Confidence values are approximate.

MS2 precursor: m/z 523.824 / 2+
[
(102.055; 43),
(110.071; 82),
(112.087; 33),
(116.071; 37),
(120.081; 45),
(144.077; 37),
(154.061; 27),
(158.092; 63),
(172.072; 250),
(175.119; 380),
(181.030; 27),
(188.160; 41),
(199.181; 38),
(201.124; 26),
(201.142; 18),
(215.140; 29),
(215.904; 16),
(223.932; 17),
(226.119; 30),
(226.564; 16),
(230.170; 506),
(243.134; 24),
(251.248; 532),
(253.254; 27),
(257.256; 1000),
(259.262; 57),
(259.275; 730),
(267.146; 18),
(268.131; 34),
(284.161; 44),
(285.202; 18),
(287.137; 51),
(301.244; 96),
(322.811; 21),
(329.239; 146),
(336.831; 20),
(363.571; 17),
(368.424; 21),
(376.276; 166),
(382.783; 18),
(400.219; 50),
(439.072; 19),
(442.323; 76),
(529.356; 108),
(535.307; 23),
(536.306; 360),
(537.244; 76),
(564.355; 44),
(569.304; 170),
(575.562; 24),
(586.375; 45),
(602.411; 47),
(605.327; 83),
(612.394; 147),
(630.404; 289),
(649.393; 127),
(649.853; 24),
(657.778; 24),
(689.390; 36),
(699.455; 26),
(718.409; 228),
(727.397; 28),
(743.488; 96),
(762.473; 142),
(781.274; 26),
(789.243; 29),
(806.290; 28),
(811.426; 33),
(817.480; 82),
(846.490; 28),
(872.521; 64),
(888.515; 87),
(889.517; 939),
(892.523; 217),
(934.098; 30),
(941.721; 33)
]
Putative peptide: (+229.16)-VLSTLER [moderate, 65%]; alternatively (+229.16)-VISTLER [very weak, 30%]
Peak identities (top candidate): 102.055 immonium E, 112.087 immonium R-NH3, 158.092 y(1)-NH3, 175.119 y(1), 230.170 cleaved tag, 287.137 y(2)-NH3, 301.244 a(1), 329.239 b(1), 400.219 y(3)-NH3, 442.323 b(2), 529.356 b(3), 602.411 a(4), 605.327 y(5), 612.394 b(4)-H2O, 630.404 b(4), 718.409 y(6), 743.488 b(5)

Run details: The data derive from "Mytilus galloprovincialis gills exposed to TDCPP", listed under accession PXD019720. organism=Mytilus galloprovincialis. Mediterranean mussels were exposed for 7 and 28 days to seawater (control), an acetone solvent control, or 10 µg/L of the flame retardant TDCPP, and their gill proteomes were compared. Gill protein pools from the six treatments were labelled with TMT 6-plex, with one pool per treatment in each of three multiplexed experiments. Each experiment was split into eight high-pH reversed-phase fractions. Sample conditions: run type: fraction series; material: gills; mixed conditions: control, solvent control (acetone) and TDCPP 10 µg/L at 7 and 28 days; extract: high pH reversed-phase peptide fraction; fraction: fraction 4. The digesting enzyme was trypsin. Run on LTQ Orbitrap Elite.